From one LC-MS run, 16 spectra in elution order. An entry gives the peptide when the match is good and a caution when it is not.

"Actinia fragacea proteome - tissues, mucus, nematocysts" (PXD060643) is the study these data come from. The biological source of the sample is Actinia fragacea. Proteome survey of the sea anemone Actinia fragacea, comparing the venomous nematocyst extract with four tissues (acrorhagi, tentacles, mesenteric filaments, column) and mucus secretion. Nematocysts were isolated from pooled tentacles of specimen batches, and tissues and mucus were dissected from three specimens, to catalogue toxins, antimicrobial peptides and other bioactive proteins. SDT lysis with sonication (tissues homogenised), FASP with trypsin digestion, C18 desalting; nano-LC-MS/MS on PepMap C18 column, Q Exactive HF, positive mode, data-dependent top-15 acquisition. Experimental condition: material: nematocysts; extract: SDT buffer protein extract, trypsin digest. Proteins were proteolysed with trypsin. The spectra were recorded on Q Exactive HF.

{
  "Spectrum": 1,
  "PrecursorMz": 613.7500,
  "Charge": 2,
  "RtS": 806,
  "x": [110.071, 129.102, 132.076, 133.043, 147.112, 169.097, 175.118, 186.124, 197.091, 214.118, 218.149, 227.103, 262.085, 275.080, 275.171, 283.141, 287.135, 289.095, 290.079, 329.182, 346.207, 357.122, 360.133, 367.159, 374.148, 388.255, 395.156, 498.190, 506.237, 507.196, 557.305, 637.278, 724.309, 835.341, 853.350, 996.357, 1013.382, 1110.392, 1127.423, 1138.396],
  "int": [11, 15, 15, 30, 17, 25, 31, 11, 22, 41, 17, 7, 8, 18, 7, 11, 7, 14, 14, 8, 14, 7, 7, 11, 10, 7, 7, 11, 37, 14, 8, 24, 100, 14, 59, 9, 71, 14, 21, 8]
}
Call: VNC(cam)ESMC(cam)QAK (very strong)
Monoisotopic mass: 1225.4890 Da
Precursor mass error: -2.9 ppm
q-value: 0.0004
Source protein: Mucin-5AC-like (LOC116293413, A0A6P8HLS4)
Order taken from the database: none
Fragment ions: y1-H2O = 129.102, imm C(cam) = 133.043, y1 = 147.112, a2 = 186.124, b2-NH3 = 197.091, b2 = 214.118, y2 = 218.149, internal-C(cam)E-CO = 262.085, internal-NC(cam) = 275.080, internal-C(cam)Q = 289.095, internal-C(cam)E = 290.079, y3-NH3 = 329.182, y3 = 346.207, b3-NH3 = 357.122, internal-C(cam)QA = 360.133, b3 = 374.148, y8-H2O++ = 498.190, y4 = 506.237, y8++ = 507.196, y5 = 637.278, y6 = 724.309, y7-H2O = 835.341, y7 = 853.350, y8-NH3 = 996.357, y8 = 1013.382, y9-NH3 = 1110.392, y9 = 1127.423

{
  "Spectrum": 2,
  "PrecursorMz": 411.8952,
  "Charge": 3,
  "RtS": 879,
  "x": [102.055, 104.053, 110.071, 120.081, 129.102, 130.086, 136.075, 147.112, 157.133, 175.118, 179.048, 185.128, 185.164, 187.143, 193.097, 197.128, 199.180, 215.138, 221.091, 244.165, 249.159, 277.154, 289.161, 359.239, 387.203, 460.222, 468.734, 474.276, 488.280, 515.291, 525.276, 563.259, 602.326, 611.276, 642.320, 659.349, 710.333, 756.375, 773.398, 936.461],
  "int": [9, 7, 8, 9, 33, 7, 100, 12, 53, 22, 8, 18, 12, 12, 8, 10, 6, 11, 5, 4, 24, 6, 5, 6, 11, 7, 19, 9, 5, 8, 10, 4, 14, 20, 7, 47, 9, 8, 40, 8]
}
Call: ALLYNGQK(cam)NR (strong)
Monoisotopic mass: 1232.6626 Da
Precursor mass error: +1.0 ppm
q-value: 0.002
Order taken from the database: A1-L2, G6-Q7
Fragment ions: imm Y = 136.075, a2 = 157.133, y1 = 175.118, b2 = 185.128, internal-LY-CO = 249.159, internal-LY = 277.154, y2 = 289.161, y6++ = 387.203, y7-NH3++ = 460.222, y7++ = 468.734, y3 = 474.276, y8++ = 525.276, y5 = 659.349, y6-NH3 = 756.375, y6 = 773.398, y7 = 936.461

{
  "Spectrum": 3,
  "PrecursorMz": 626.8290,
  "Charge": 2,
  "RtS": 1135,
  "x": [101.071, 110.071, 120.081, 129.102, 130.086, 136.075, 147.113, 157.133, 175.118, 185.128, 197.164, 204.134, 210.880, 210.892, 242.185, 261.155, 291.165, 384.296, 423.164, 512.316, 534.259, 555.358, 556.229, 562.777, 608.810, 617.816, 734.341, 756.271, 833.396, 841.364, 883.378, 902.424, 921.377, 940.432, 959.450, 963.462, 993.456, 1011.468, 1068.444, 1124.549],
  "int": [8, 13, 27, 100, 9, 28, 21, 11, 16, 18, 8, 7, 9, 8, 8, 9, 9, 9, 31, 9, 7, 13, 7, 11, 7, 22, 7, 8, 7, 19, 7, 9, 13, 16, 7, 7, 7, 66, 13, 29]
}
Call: KIAVGIDNESGK + a sodium ion in place of a proton (+21.982 Da) (site open) (strong)
Source protein: DELTA-actitoxin-Afr1a (B9W5G6)
Fragment ions: y1-H2O = 129.102, y1-NH3 = 130.086, y1 = 147.113, y2 = 204.134, b2 = 242.185, y3 = 291.165, y5 = 556.229, y11++ = 562.777, p-H2O++ = 617.816, y8 = 841.364, y9 = 940.432, y10-H2O = 993.456, y10 = 1011.468, y11 = 1124.549

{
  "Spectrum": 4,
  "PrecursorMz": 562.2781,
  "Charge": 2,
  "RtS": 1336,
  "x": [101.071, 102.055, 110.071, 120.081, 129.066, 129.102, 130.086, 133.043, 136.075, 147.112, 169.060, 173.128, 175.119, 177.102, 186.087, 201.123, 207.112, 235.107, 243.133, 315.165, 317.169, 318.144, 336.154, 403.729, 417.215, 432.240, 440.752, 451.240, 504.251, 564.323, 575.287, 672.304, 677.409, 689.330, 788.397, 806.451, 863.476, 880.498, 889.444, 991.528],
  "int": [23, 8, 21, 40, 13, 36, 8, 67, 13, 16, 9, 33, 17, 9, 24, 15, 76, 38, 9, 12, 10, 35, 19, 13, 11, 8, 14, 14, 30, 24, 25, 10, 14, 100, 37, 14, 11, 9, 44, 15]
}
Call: SFTVNASNAGR (very strong)
Monoisotopic mass: 1122.5418 Da
Precursor mass error: -0.1 ppm
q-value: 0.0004
Source protein: Filamin-A-like (LOC116305872, A0A6P8IWE9)
Order taken from the database: S1-F2, N8-G10
Fragment ions: internal-AG-CO = 101.071, imm F = 120.081, internal-AG = 129.066, internal-TV-CO = 173.128, y1 = 175.119, internal-NA = 186.087, internal-TV = 201.123, a2 = 207.112, b2 = 235.107, internal-TVN = 315.165, b3-H2O = 318.144, b3 = 336.154, y4 = 417.215, y5 = 504.251, y6 = 575.287, y7-NH3 = 672.304, y7 = 689.330, y8 = 788.397, y9 = 889.444

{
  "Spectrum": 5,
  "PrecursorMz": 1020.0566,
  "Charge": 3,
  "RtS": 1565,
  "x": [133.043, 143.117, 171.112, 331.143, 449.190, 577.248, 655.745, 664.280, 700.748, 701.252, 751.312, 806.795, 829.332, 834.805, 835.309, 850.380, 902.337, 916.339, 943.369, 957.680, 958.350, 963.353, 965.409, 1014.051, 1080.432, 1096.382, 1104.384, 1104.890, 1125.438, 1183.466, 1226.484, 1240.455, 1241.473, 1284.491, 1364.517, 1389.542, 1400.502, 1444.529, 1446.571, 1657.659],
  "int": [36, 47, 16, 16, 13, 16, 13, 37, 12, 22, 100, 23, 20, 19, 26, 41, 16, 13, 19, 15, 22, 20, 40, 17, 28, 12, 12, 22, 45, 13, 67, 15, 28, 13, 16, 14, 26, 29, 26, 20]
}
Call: AVC(cam)C(cam)SDHIHC(cam)C(cam)PN(deam)GYTC(cam)DVSSGAC(cam)NR (weak); AVC(cam)C(cam)SDHIHC(cam)C(cam)PNGYTC(cam)DVSSGAC(cam)NR via the M+1 peak (very weak)
A deamidated peptide is hard to tell from a heavier isotope of the unmodified one.
Source protein: Progranulin-like (LOC116298313, A0A6P8IC93)
Fragment ions (first sequence): imm C(cam) = 133.043, a2 = 143.117, b2 = 171.112, b3 = 331.143, y3 = 449.190, y5 = 577.248, y6 = 664.280, b11++ = 700.748, y7 = 751.312, b13++ = 806.795, b14++ = 835.309, y8 = 850.380, b8 = 943.369, b16-H2O++ = 958.350, y24+++ = 963.353, y9 = 965.409, p-H2O+++ = 1014.051, b9 = 1080.432, b18-NH3++ = 1096.382, b18++ = 1104.890, y10 = 1125.438, y20++ = 1183.466, y11 = 1226.484, b10 = 1240.455, b21++ = 1241.473, y22++ = 1284.491, y23++ = 1364.517, y12 = 1389.542, b11 = 1400.502, y24++ = 1444.529, y13 = 1446.571

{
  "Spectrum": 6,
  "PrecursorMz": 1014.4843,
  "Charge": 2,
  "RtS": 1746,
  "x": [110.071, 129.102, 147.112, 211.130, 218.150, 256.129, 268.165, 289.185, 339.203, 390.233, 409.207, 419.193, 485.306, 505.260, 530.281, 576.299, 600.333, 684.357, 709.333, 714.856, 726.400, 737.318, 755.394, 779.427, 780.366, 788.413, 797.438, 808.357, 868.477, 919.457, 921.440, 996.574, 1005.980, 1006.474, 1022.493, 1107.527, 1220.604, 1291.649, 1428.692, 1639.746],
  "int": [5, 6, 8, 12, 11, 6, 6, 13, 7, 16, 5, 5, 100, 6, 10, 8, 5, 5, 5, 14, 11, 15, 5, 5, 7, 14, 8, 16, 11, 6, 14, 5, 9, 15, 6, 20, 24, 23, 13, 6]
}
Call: VSSYYHALTSSQQADTAAK (very strong)
Monoisotopic mass: 2026.9596 Da
Precursor mass error: -2.7 ppm
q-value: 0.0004
Source protein: Alpha-actinin-1-like (LOC116297027, A0A6P8HXB0)
Order taken from the database: V1-Y5, S11-Q13
Fragment ions: imm H = 110.071, y1-H2O = 129.102, y1 = 147.112, y2 = 218.150, b3-H2O = 256.129, y3 = 289.185, y4 = 390.233, b4-H2O = 419.193, y5 = 505.260, y6 = 576.299, a6 = 709.333, y14++ = 714.856, b6 = 737.318, a7 = 780.366, b7 = 808.357, y9 = 919.457, b8 = 921.440, p-NH3++ = 1005.980, y10 = 1006.474, b9 = 1022.493, y11 = 1107.527, y12 = 1220.604, y13 = 1291.649, y14 = 1428.692

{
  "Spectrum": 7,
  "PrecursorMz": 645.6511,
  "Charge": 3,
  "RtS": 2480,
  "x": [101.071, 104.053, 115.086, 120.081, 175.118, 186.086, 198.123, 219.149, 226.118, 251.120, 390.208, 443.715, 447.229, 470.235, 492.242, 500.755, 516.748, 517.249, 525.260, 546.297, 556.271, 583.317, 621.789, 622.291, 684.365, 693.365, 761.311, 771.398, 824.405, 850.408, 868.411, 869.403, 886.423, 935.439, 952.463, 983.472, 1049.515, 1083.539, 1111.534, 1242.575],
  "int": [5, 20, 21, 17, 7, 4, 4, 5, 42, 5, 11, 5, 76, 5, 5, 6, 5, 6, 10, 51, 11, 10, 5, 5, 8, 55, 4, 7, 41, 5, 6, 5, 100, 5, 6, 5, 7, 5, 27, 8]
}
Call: unassigned

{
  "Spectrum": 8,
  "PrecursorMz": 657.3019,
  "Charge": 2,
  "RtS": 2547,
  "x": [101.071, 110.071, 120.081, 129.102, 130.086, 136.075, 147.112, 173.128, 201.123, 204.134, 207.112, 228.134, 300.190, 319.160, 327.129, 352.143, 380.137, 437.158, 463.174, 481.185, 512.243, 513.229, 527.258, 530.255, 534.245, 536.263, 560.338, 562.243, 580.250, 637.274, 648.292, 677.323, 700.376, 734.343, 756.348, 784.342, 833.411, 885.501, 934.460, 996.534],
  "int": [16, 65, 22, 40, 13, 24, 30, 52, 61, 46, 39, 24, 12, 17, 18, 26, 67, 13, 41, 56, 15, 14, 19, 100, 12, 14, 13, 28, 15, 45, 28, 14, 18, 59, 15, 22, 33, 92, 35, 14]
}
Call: C(pyrocam)VHTVGFPNDGK (moderate)
Fragment ions: imm H = 110.071, imm F = 120.081, y1-H2O = 129.102, y1-NH3 = 130.086, y1 = 147.112, internal-TV-CO = 173.128, internal-TV = 201.123, y2 = 204.134, y3 = 319.160, internal-PND = 327.129, a3 = 352.143, b3 = 380.137, b4-H2O = 463.174, b4 = 481.185, y5-H2O = 512.243, y5-NH3 = 513.229, y10-H2O++ = 527.258, y5 = 530.255, y10++ = 536.263, b5-H2O = 562.243, b5 = 580.250, b6 = 637.274, p-H2O++ = 648.292, y6 = 677.323, y7 = 734.343, a7 = 756.348, b7 = 784.342, y8 = 833.411, y9 = 934.460

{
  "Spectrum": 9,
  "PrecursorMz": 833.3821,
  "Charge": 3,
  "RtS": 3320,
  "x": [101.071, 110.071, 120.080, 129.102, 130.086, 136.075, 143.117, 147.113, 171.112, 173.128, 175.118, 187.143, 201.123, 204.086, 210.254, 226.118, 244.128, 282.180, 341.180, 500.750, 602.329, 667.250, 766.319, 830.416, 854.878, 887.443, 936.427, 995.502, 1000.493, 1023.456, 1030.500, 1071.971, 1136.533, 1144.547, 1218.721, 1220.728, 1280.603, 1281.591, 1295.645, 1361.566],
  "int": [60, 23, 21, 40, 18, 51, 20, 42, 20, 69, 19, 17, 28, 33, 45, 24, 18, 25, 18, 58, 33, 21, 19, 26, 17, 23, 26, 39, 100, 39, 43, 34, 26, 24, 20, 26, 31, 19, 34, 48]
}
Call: GLQGPPGTAGQ(deam)NGMSGSP(ox)GPMGPMGLK (strong)
Monoisotopic mass: 2497.1400 Da
Precursor mass error: -6.2 ppm
Source protein: Complement C1q subcomponent subunit B-like isoform X1 (LOC116299674, A0A6P8IDG2)
Order taken from the database: G1-L2, Q3-G4, P6-G13, M14-S15, G16-S17, P20-M21, G22-L26
Fragment ions: imm Q = 101.071, y1-H2O = 129.102, y1-NH3 = 130.086, a2 = 143.117, y1 = 147.113, b2 = 171.112, y10++ = 500.750, y6 = 602.329, y8 = 830.416, y9 = 887.443, y10 = 1000.493, y22++ = 1023.456, y23++ = 1071.971, b13 = 1136.533, y12 = 1144.547

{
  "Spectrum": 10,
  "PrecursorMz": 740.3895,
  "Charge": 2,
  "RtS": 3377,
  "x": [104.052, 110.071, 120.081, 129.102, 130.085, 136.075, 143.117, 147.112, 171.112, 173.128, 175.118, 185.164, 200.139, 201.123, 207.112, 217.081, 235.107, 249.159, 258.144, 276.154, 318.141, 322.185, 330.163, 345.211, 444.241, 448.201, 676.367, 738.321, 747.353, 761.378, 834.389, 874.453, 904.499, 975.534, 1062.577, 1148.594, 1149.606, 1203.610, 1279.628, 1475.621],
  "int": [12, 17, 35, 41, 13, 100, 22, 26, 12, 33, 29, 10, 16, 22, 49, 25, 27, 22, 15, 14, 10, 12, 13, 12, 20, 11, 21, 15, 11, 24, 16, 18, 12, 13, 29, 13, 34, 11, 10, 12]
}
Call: YIDTLIGPYPEAK (strong)
Monoisotopic mass: 1478.7657 Da
Precursor mass error: -0.8 ppm
Order taken from the database: Y1-I2, D3-L5, G7-Y9, P10-A12
Fragment ions: y1-H2O = 129.102, y1-NH3 = 130.085, imm Y = 136.075, y1 = 147.112, y2-H2O = 200.139, y2-NH3 = 201.123, a2 = 249.159, internal-GPY = 318.141, y3-NH3 = 330.163, y4 = 444.241, y7 = 761.378, y8 = 874.453, y11 = 1203.610

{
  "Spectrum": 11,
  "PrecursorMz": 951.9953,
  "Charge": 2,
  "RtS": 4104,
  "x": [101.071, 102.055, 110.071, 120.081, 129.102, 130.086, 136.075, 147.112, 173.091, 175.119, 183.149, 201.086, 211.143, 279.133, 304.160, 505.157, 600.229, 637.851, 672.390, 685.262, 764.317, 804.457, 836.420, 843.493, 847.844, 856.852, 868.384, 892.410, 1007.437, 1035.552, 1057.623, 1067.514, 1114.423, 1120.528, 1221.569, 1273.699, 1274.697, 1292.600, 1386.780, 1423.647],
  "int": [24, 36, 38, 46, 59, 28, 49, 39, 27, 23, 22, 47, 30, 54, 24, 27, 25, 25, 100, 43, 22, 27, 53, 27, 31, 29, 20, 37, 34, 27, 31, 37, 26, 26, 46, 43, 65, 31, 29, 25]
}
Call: EAVGC(cam)LSETLAVPVESLK via the M+1 peak (weak)
Fragment ions: a1 = 102.055, y1-H2O = 129.102, y1-NH3 = 130.086, y1 = 147.112, a2 = 173.091, b2 = 201.086, y6 = 672.390

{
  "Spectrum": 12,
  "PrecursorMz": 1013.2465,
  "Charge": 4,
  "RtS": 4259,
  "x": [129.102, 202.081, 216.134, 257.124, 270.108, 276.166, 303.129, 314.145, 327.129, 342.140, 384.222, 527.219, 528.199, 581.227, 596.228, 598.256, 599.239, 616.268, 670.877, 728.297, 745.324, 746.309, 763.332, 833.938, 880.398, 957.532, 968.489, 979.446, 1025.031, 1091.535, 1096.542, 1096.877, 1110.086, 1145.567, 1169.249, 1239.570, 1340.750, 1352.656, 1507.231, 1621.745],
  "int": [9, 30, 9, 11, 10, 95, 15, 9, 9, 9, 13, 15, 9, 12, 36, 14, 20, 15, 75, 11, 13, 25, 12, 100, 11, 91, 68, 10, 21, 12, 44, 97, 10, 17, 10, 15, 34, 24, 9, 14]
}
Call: AEGSESALAGLSTQQISQIQTAFNC(cam)DPKNQLSLNLGTR via the M+2 peak (very weak); AEGSESALAGLSTQQ(deam)ISQIQTAFNC(cam)DPKNQLSLNLGTR via the M+1 peak (very weak); AEGSESALAGLSTQ(deam)QISQIQTAFNC(cam)DPKNQLSLNLGTR via the M+1 peak (very weak); AEGSESALAGLSTQQISQ(deam)IQTAFNC(cam)DPKNQLSLNLGTR via the M+1 peak (very weak)
A deamidated peptide is hard to tell from a heavier isotope of the unmodified one.
Fragment ions (first sequence): y2 = 276.166, b4-H2O = 327.129, y12++ = 670.877, b8 = 745.324, y20++ = 1145.567, y12 = 1340.750

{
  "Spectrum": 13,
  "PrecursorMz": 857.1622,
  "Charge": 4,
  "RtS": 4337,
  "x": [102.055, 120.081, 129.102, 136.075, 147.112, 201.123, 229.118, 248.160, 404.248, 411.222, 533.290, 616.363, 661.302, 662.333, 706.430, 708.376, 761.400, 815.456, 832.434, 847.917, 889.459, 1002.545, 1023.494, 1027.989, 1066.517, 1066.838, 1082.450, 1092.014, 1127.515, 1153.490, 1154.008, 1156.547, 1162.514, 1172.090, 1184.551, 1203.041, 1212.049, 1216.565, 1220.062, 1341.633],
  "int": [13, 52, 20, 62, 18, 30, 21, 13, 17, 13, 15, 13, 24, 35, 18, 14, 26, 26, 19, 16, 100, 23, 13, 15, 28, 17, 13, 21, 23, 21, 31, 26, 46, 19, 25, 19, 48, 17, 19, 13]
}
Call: EVEEAGGHC(cam)LPC(cam)VVDIRDESAVIGAVEEGVTK via the M+1 peak (strong)
Monoisotopic mass: 3423.6286 Da
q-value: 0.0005
Source protein: Hydroxysteroid dehydrogenase-like protein 2 (LOC116299747, A0A6P8IDJ4)
Order taken from the database: E1-V2, E3-L10, P11-A21, G29-V30
Fragment ions: a1 = 102.055, y1-H2O = 129.102, y1 = 147.112, a2 = 201.123, b2 = 229.118, y2 = 248.160, y4 = 404.248, y5 = 533.290, y6 = 662.333, y7 = 761.400, y8 = 832.434, y9 = 889.459, y10 = 1002.545, b10 = 1082.450, b21-NH3++ = 1154.008, b21++ = 1162.514, y22++ = 1172.090, b22-H2O++ = 1203.041, b22++ = 1212.049

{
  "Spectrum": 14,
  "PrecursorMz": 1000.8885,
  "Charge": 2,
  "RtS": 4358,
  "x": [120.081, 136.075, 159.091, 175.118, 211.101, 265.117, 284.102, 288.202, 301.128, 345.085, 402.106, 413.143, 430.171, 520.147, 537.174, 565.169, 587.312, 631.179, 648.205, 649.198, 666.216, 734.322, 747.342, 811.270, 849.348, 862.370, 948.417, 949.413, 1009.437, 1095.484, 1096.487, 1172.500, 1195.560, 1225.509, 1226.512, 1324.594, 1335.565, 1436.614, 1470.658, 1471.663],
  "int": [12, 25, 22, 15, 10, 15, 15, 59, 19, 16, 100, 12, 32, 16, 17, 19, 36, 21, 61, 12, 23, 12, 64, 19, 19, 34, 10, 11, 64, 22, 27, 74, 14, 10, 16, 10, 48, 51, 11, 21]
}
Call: C(cam)SN(-nh3)GYTYYFDC(cam)PSDLR (moderate)
Fragment ions: imm F = 120.081, imm Y = 136.075, y1 = 175.118, internal-YT = 265.117, y2 = 288.202, b3 = 345.085, b4 = 402.106, a5 = 537.174, b5 = 565.169, y5 = 587.312, b6-H2O = 648.205, b6 = 666.216, y6 = 747.342, b7-H2O = 811.270, y7 = 862.370, y8 = 1009.437, y9 = 1172.500, y10 = 1335.565, y11 = 1436.614

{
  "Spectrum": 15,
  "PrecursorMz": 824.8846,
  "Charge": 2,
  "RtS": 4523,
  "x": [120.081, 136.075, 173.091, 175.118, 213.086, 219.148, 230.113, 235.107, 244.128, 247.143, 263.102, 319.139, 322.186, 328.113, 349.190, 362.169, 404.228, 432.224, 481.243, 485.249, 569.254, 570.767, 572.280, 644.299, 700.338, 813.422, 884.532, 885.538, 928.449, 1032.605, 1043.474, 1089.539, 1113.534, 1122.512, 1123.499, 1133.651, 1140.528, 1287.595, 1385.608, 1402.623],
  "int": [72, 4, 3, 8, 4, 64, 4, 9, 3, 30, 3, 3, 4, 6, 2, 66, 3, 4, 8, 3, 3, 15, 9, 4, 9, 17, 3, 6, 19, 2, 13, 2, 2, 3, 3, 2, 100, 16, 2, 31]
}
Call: FVDFPDDLQSYFR (very strong)
Monoisotopic mass: 1647.7569 Da
Precursor mass error: -1.4 ppm
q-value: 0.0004
Source protein: Uncharacterized protein LOC116295926 (LOC116295926, A0A6P8I4M2)
Order taken from the database: F1-V2
Fragment ions: imm F = 120.081, imm Y = 136.075, y1 = 175.118, internal-PD = 213.086, a2 = 219.148, internal-DF-CO = 235.107, b2 = 247.143, internal-DF = 263.102, y2 = 322.186, internal-PDD = 328.113, b3 = 362.169, y3 = 485.249, internal-PDDLQ = 569.254, y9++ = 570.767, y4 = 572.280, y10++ = 644.299, y5 = 700.338, y6 = 813.422, y7 = 928.449, y8 = 1043.474, y9-H2O = 1122.512, y9-NH3 = 1123.499, y9 = 1140.528, y10 = 1287.595, y11 = 1402.623

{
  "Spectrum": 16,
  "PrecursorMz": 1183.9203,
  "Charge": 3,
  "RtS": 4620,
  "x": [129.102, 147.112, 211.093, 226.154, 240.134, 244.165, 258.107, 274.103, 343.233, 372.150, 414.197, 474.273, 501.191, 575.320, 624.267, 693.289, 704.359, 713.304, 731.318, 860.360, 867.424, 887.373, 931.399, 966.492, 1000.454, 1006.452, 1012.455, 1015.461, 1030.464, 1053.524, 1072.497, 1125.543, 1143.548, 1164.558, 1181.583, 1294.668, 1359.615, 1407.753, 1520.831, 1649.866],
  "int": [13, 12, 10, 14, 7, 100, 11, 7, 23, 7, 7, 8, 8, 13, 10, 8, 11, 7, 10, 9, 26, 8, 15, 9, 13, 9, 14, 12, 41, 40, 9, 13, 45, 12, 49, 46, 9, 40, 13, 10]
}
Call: none found